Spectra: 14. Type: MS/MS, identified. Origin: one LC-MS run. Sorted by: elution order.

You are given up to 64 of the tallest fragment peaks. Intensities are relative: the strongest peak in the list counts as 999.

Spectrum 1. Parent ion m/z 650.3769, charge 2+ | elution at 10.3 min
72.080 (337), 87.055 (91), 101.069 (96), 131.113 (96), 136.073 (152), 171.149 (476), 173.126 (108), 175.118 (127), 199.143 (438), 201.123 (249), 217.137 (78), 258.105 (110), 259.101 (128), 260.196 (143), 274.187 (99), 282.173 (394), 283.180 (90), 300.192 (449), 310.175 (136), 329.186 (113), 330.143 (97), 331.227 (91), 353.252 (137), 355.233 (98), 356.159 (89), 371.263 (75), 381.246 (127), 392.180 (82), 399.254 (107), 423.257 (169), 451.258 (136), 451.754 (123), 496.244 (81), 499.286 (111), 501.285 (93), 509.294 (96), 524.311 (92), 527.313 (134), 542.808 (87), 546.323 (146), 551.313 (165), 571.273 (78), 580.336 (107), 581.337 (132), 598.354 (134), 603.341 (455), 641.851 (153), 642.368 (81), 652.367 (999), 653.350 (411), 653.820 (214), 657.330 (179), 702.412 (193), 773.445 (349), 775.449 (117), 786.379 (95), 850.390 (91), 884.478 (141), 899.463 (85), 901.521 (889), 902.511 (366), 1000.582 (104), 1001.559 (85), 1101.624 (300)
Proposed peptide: VVTVQAVGGTGALK, confident, 99%
Formula: C57H102N16O18
Share of listed intensity explained: 51%
Backbone bonds with an ion: 8 of 13
Source protein: Aminotransferase (tyrB, Q88LG1)
Protein's organism: Pseudomonas putida
Peak labels:
mz,ion
260.196,y2 +LK
546.323,y6
603.341,y7 +G
702.412,y8 +V
773.445,y9 +A
901.521,y10 +Q
451.258,y10++
1000.582,y11 +V
1101.624,y12 +T
551.313,y12++
199.143,b2 +VV
300.192,b3 +T
399.254,b4 +V
527.313,b5 +Q
598.354,b6 +A
884.478,y10-NH3
542.808,y12-NH3++
381.246,b4-H2O
580.336,b6-H2O
581.337,b6-NH3
171.149,a2
371.263,a4
173.126,internal-VT-CO
201.123,internal-VT
72.080,imm V
101.069,imm Q

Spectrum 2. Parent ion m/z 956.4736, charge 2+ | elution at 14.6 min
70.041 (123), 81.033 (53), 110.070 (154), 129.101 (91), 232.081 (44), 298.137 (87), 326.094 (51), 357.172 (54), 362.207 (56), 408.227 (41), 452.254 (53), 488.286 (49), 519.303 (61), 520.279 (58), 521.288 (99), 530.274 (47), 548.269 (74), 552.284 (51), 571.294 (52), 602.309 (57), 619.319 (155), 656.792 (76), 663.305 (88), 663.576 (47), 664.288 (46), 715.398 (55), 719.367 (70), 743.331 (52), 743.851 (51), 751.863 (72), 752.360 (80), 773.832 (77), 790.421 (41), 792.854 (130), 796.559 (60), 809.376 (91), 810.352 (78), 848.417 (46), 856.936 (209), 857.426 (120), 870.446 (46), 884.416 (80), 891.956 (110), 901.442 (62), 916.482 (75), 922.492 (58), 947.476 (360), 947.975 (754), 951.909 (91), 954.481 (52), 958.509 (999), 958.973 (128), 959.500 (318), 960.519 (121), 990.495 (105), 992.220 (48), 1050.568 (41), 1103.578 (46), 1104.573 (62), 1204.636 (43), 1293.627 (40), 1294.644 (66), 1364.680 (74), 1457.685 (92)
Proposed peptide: EAPLHASNVAIFNGETNK, fairly confident, 90%
Formula: C83H130N24O28
Share of listed intensity explained: 35%
Backbone bonds with an ion: 7 of 17
Source protein: Large ribosomal subunit protein uL24 (rplX, Q88QM4)
Protein's organism: Pseudomonas putida
Peak labels:
mz,ion
362.207,y3 +TNK
548.269,y5 +GE
809.376,y7 +FN
1293.627,y12
891.956,y17++
298.137,b3 +EAP
619.319,b6 +LHA
990.495,b10
1103.578,b11 +I
552.284,b11++
1364.680,b13 +FN
129.101,y1-H2O
530.274,b5-H2O
901.442,b9-H2O
947.476,precursor-H2O++
947.975,precursor-NH3++
110.070,imm H
1104.573,b11 isotope

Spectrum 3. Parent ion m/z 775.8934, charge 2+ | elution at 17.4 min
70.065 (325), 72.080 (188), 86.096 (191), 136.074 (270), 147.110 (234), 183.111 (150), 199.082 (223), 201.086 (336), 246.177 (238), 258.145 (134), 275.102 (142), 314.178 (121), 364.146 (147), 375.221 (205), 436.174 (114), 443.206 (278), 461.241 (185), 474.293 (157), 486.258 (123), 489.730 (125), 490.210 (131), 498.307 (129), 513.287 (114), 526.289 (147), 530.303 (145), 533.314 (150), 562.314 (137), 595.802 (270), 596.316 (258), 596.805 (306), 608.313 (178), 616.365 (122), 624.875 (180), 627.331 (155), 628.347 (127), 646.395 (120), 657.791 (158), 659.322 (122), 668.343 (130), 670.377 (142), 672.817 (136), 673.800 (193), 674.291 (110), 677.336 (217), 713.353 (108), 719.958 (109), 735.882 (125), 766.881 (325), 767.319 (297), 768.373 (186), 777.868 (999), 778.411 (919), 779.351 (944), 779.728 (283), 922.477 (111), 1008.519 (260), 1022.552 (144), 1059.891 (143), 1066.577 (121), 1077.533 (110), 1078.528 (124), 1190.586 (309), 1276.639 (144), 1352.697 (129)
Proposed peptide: TPSGTVEYEIVEVK, fairly confident, 90%
Formula: C69H111N15O25
Share of listed intensity explained: 22%
Backbone bonds with an ion: 6 of 13
Source protein: Transcription elongation factor GreA (greA, Q88DU7)
Protein's organism: Pseudomonas putida
Peak labels:
mz,ion
147.110,y1 +K
246.177,y2 +V
375.221,y3 +E
474.293,y4 +V
1008.519,y8
1352.697,y12
596.316,y10-NH3++
668.343,y12-NH3++
258.145,a3
766.881,precursor-H2O++
70.065,imm P
72.080,imm V
86.096,imm L/I
136.074,imm Y

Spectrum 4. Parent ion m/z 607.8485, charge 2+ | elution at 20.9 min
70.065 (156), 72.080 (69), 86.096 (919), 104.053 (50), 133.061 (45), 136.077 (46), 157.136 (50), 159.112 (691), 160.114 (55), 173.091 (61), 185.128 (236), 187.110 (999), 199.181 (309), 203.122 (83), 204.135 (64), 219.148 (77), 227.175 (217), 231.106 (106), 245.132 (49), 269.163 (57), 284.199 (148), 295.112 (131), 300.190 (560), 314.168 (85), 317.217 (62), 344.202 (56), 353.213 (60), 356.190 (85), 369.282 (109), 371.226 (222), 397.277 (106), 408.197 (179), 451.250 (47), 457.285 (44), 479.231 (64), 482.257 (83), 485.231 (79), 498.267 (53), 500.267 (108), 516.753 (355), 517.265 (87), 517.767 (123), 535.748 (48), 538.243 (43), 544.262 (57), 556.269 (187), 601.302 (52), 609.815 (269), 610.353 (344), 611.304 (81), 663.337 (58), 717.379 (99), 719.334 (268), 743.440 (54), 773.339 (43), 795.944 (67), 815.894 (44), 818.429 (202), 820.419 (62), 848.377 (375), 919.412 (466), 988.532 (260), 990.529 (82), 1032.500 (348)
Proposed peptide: ILGITAEAEIGK, confident, 99%
Formula: C54H95N13O18
Share of listed intensity explained: 38%
Backbone bonds with an ion: 6 of 11
Source protein: Polyribonucleotide nucleotidyltransferase (pnp, Q88DW0)
Protein's organism: Pseudomonas putida
Peak labels:
mz,ion
204.135,y2 +GK
317.217,y3 +I
717.379,y7
818.429,y8 +T
988.532,y10 +GI
227.175,b2 +IL
284.199,b3 +G
397.277,b4 +I
187.110,y2-NH3
300.190,y3-NH3
500.267,y5-NH3
199.181,a2
86.096,imm L/I

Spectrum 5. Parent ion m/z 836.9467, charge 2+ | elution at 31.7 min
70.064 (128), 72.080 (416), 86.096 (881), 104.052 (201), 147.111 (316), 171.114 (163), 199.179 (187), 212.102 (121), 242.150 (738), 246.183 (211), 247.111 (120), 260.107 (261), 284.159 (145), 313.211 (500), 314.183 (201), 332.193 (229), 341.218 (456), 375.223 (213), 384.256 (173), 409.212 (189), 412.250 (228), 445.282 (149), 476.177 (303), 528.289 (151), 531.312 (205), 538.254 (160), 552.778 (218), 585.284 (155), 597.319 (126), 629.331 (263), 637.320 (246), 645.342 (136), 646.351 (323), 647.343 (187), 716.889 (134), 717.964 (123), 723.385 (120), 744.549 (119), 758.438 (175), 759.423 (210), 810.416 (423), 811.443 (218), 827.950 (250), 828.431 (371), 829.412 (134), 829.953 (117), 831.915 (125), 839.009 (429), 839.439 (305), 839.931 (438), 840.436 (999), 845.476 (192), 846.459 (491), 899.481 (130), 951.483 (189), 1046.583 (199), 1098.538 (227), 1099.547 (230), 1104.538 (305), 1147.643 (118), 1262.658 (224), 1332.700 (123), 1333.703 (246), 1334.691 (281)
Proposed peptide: AGLVADTSISLNGVEVK, fairly confident, 90%
Formula: C72H125N19O26
Share of listed intensity explained: 29%
Backbone bonds with an ion: 9 of 16
Source protein: Flagellin (fliC, Q88ES5)
Protein's organism: Pseudomonas putida
Peak labels:
mz,ion
147.111,y1 +K
246.183,y2 +V
375.223,y3 +E
531.312,y5 +GV
758.438,y7 +LN
845.476,y8 +S
1332.700,y13
242.150,b3 +AGL
341.218,b4 +V
412.250,b5 +A
828.431,b9
827.950,precursor-H2O++
72.080,imm V
86.096,imm L/I

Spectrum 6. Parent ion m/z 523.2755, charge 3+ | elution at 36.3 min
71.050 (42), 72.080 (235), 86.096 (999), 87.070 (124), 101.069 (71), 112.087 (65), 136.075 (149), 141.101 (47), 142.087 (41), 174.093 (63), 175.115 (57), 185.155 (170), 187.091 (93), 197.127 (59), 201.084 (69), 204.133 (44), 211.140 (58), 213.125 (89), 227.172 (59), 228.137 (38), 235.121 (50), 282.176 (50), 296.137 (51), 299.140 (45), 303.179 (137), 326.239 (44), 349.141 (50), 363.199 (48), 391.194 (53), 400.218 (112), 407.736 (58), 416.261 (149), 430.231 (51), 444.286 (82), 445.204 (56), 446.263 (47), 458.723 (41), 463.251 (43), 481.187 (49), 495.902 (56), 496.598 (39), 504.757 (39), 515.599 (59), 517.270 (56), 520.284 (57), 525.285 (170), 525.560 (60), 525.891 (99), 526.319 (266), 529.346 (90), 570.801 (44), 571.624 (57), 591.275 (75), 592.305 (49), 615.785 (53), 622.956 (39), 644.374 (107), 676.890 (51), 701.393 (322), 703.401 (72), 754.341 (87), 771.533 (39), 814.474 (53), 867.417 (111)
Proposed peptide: AENIYYIGDLIQR, fairly confident, 90%
Formula: C71H110N18O22
Share of listed intensity explained: 46%
Backbone bonds with an ion: 9 of 12
Source protein: DNA-directed RNA polymerase subunit alpha (rpoA, Q88QL1)
Protein's organism: Pseudomonas putida
Peak labels:
mz,ion
303.179,y2 +QR
416.261,y3 +I
529.346,y4 +L
644.374,y5 +D
701.393,y6 +G
814.474,y7 +I
407.736,y7++
570.801,y9++ +YY
201.084,b2 +AE
591.275,b5 +NIY
754.341,b6 +Y
867.417,b7 +I
517.270,precursor-H2O+++
227.172,internal-LI
391.194,internal-NIY
86.096,imm L/I
101.069,imm Q
112.087,imm R-NH3
136.075,imm Y

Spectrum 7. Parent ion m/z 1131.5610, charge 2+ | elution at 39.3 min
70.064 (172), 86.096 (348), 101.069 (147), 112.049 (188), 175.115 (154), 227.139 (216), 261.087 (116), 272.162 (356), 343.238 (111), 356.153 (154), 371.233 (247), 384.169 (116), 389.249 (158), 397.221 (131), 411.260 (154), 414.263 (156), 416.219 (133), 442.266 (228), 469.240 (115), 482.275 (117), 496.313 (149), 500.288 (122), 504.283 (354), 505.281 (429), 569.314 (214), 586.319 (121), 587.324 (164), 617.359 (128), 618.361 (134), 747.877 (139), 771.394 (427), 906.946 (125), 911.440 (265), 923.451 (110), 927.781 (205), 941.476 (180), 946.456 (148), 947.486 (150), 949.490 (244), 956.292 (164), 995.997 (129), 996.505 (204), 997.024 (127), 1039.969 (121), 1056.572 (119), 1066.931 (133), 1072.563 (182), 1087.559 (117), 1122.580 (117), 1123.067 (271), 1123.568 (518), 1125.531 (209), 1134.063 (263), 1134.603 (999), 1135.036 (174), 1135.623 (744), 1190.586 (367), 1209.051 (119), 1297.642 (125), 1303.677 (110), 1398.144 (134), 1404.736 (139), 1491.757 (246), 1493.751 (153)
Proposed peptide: TGLVAGSGGASTLNQMEALDTLR, confident, 99%
Formula: C93H160N28O35S
Share of listed intensity explained: 38%
Backbone bonds with an ion: 11 of 22
Source protein: 3-oxoacyl-[acyl-carrier-protein] synthase 1 (fabB, Q88FC3)
Protein's organism: Pseudomonas putida
Peak labels:
mz,ion
389.249,y3 +TLR
504.283,y4 +D
617.359,y5 +L
1190.586,y10
1303.677,y11 +L
1404.736,y12 +T
1491.757,y13 +S
946.456,y19++
995.997,y20++ +V
272.162,b3 +TGL
371.233,b4 +V
442.266,b5 +A
586.319,b7 +GS
771.394,b10 +GGA
1072.563,b13 +STL
941.476,b12-H2O
1297.642,b15-NH3
1122.580,precursor-H2O++
1123.067,precursor-NH3++
86.096,imm L/I
996.505,y20++ isotope
1123.568,precursor-NH3++ isotope

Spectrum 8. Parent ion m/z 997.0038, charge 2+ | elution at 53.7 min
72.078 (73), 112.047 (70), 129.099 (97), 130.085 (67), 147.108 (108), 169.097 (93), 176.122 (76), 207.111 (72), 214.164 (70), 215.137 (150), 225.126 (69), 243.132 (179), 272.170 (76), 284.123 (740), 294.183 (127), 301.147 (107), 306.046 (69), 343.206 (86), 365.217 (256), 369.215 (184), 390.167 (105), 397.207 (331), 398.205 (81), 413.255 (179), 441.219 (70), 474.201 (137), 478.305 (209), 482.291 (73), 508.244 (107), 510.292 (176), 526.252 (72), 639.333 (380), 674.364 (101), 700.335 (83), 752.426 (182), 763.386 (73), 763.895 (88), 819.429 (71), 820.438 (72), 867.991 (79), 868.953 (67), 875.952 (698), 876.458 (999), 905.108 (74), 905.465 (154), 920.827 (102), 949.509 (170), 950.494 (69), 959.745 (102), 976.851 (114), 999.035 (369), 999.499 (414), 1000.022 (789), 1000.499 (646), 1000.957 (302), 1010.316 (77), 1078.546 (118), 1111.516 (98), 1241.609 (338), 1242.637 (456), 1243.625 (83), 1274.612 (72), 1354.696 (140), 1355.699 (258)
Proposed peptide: EIPADIIYEDDQILAFK, confident, 99%
Formula: C92H141N19O30
Share of listed intensity explained: 45%
Backbone bonds with an ion: 9 of 16
Source protein: Aminoacyl-adenylate hydrolase/purine nucleoside phosphoramidase (hinT, Q88QR0)
Protein's organism: Pseudomonas putida
Peak labels:
mz,ion
294.183,y2 +FK
365.217,y3 +A
478.305,y4 +L
949.509,y8
1078.546,y9 +E
1241.609,y10 +Y
1354.696,y11 +I
875.952,y15++
243.132,b2 +EI
526.252,b5 +PAD
639.333,b6 +I
752.426,b7 +I
130.085,y1-NH3
225.126,b2-H2O
508.244,b5-H2O
215.137,a2
284.123,internal-PAD
397.207,internal-IPAD
510.292,internal-PADII
876.458,y15++ isotope

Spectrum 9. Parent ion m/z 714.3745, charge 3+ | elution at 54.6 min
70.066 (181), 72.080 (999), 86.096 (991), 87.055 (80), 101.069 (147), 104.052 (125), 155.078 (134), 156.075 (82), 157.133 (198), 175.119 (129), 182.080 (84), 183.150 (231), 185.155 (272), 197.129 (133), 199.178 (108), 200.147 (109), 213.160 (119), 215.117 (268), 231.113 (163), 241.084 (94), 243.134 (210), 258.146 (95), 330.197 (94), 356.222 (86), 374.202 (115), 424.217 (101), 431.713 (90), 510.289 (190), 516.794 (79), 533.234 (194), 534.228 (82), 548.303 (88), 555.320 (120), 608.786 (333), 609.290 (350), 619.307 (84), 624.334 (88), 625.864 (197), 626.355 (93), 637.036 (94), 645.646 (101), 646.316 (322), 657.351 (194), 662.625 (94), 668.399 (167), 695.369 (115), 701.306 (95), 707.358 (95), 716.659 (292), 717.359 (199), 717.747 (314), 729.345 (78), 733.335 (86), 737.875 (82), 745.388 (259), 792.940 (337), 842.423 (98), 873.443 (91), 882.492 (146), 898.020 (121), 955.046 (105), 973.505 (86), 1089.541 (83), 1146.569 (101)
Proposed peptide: LEQAILSALDDVQVLNEDR, fairly confident, 90%
Formula: C91H153N25O34
Share of listed intensity explained: 33%
Backbone bonds with an ion: 8 of 18
Source protein: NAD-specific glutamate dehydrogenase (gdhB, Q88L55)
Protein's organism: Pseudomonas putida
Peak labels:
mz,ion
175.119,y1 +R
533.234,y4 +NED
646.316,y5 +L
745.388,y6 +V
873.443,y7 +Q
243.134,b2 +LE
555.320,b5 +QAI
668.399,b6 +L
424.217,b4-H2O
72.080,imm V
86.096,imm L/I
87.055,imm N

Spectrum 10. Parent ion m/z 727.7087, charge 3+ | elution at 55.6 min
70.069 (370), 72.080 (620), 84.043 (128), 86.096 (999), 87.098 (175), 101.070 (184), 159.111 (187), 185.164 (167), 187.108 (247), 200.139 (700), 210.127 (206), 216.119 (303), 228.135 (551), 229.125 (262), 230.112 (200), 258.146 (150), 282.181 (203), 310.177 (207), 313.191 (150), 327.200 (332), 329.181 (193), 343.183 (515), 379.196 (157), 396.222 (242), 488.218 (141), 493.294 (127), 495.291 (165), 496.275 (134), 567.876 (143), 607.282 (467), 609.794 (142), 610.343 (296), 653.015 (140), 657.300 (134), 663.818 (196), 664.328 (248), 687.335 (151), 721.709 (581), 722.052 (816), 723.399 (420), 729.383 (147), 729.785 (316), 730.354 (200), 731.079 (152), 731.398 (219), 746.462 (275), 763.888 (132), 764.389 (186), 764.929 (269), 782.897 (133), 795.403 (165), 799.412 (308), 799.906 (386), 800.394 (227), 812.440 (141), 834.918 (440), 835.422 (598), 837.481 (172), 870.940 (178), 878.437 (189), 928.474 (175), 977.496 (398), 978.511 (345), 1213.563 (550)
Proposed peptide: QVVSVAASLIPFLEHDDANR, fairly confident, 90%
Formula: C96H153N27O31
Share of listed intensity explained: 59%
Backbone bonds with an ion: 7 of 19
Source protein: DNA-directed RNA polymerase subunit beta (rpoB, Q88QP2)
Protein's organism: Pseudomonas putida
Peak labels:
mz,ion
1213.563,y10
607.282,y10++
663.818,y11++ +I
763.888,y13++ +SL
799.412,y14++ +A
834.918,y15++ +A
977.496,y18++ +VSV
228.135,b2 +QV
327.200,b3 +V
210.127,b2-H2O
310.177,b3-NH3
396.222,b4-H2O
495.291,b5-H2O
496.275,b5-NH3
837.481,b9-H2O
101.070,a1
200.139,a2
721.709,precursor-H2O+++
722.052,precursor-NH3+++
159.111,internal-VS-CO
187.108,internal-VS
230.112,internal-AAS
258.146,internal-SVA
329.181,internal-SVAA
72.080,imm V
84.043,imm E-H2O
86.096,imm L/I
764.389,y13++ isotope
799.906,y14++ isotope
835.422,y15++ isotope

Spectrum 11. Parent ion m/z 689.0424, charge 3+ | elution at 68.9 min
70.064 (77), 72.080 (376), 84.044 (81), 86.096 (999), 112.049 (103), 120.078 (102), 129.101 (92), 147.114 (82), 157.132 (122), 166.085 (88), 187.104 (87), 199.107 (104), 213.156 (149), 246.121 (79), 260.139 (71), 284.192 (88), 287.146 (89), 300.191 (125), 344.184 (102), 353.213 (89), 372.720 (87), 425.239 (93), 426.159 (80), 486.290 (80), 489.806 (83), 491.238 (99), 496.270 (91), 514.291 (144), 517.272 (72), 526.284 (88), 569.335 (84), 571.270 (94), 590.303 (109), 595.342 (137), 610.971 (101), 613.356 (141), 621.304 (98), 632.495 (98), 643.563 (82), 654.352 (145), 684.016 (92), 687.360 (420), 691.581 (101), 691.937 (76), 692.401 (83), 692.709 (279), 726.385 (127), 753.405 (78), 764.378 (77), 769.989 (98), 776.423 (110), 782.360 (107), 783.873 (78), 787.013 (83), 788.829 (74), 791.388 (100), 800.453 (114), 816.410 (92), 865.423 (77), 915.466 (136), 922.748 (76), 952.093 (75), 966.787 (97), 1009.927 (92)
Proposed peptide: ALESLVPVDIIDLPVGMQR, fairly confident, 90%
Formula: C92H157N23O28S
Share of listed intensity explained: 48%
Backbone bonds with an ion: 7 of 18
Source protein: aminomethyltransferase (gcvT-I, Q88P67)
Protein's organism: Pseudomonas putida
Peak labels:
mz,ion
491.238,y4
246.121,y4++
590.303,y5 +V
687.360,y6 +P
344.184,y6++
800.453,y7 +L
915.466,y8 +D
776.423,y14++
514.291,b5
613.356,b6 +V
287.146,y5-NH3++
496.270,b5-H2O
595.342,b6-H2O
692.401,b7-H2O
157.132,a2
486.290,a5
300.191,internal-SLV
425.239,internal-PVDI
70.064,imm P
72.080,imm V
84.044,imm E-H2O
86.096,imm L/I

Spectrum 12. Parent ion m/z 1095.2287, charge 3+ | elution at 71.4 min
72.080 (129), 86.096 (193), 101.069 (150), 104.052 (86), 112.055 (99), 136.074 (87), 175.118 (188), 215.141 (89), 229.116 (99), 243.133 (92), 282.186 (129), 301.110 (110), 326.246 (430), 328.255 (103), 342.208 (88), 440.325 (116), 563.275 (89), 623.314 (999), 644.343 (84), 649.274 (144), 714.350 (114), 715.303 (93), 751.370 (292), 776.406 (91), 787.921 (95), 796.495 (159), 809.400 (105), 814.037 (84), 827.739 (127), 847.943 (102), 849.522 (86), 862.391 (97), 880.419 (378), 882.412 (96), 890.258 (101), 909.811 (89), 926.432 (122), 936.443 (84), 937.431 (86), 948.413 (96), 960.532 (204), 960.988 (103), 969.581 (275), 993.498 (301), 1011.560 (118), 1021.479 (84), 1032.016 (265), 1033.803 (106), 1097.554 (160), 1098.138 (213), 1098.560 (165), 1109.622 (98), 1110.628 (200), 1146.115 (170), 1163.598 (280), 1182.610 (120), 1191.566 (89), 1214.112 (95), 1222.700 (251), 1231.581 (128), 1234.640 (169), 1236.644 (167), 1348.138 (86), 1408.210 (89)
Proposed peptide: ILVLENLAQDIGQQGAGDTLAGLIEQPSYTR, fairly confident, 90%
Formula: C143H235N39O49
Share of listed intensity explained: 42%
Backbone bonds with an ion: 10 of 30
Source protein: Methyl-accepting chemotaxis protein McpA (mcpA, Q88KP1)
Protein's organism: Pseudomonas putida
Peak labels:
mz,ion
175.118,y1 +R
623.314,y5
751.370,y6 +Q
880.419,y7 +E
993.498,y8 +I
1163.598,y10 +GL
1234.640,y11 +A
326.246,b3 +ILV
1109.622,b10
1222.700,b11 +I
862.391,y7-H2O
849.522,b8-NH3
229.116,internal-DI
243.133,internal-LE
72.080,imm V
86.096,imm L/I
136.074,imm Y

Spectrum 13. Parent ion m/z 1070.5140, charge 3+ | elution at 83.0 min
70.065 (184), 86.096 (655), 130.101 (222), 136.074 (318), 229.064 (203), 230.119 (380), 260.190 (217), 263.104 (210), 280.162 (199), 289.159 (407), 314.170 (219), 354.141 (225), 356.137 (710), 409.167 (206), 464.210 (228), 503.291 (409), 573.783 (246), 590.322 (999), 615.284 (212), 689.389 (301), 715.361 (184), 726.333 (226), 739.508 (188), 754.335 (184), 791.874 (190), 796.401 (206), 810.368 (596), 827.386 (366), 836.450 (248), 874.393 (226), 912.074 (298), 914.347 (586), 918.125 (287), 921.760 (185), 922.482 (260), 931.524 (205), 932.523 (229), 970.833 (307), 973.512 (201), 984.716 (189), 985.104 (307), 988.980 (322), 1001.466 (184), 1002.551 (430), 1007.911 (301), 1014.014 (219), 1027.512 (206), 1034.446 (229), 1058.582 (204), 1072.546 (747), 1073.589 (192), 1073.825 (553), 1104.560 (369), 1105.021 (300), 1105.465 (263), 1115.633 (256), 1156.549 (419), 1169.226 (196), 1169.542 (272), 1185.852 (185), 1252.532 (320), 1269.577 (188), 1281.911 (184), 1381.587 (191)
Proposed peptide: QAGDELNVSIEPEEAYGEYLAELVSTLNR, fairly confident, 85%; else QAGDELNVTIEPEDAYGEYLAELVSTLNR, doubtful, 5%
Another sequence also explains some of the peaks.
Formula: C139H217N35O52
Share of listed intensity explained: 34%
Backbone bonds with an ion: 10 of 28
Source protein: Peptidyl-prolyl cis-trans isomerase (slyD, Q88PS2)
Protein's organism: Pseudomonas putida
Peak labels (best match):
mz,ion
289.159,y2 +NR
503.291,y4 +TL
590.322,y5 +S
689.389,y6 +V
931.524,y8 +EL
1002.551,y9 +A
1115.633,y10 +L
827.386,b8
1027.512,b10 +SI
1156.549,b11 +E
354.141,b4-H2O
810.368,b8-NH3
314.170,internal-LAE
70.065,imm P
86.096,imm L/I
136.074,imm Y
932.523,y8 isotope

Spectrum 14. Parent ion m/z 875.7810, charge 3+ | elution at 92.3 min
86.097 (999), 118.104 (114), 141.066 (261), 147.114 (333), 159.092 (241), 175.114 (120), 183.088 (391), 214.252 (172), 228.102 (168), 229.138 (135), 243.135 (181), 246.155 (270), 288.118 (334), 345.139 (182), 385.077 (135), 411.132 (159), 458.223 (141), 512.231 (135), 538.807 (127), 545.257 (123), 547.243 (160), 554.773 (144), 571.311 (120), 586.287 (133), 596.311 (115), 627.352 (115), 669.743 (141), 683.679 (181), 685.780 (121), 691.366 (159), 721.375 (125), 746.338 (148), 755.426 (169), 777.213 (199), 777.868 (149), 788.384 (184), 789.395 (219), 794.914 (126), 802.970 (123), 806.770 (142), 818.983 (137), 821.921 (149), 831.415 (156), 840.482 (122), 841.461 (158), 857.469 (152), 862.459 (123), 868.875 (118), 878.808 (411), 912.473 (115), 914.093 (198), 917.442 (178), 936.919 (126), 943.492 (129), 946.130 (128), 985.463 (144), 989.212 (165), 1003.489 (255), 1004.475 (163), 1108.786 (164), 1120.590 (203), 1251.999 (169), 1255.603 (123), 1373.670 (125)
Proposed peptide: GTEVVQQAVQVIEQISQELNDAAR, fairly confident, 90%
Formula: C110H185N33O41
Share of listed intensity explained: 26%
Backbone bonds with an ion: 6 of 23
Source protein: Methyl-accepting chemotaxis transducer/sensory box protein (PP_3414, Q88HE6)
Protein's organism: Pseudomonas putida
Peak labels:
mz,ion
246.155,y2 +AR
788.384,y7
1003.489,y9 +SQ
1373.670,y12 +EQI
288.118,b3 +GTE
912.473,b9
985.463,y9-H2O
141.066,b2-H2O
345.139,internal-SQE
458.223,internal-EQIS
86.097,imm L/I

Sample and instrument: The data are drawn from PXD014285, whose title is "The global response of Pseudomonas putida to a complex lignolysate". The biological material was derived from Pseudomonas putida KT2440. Experimental condition: strain: KT2440; material: cell pellet; time: 10 hours. Digestion protease: trypsin. MS/MS acquired on 6550 iFunnel Q-TOF LC/MS.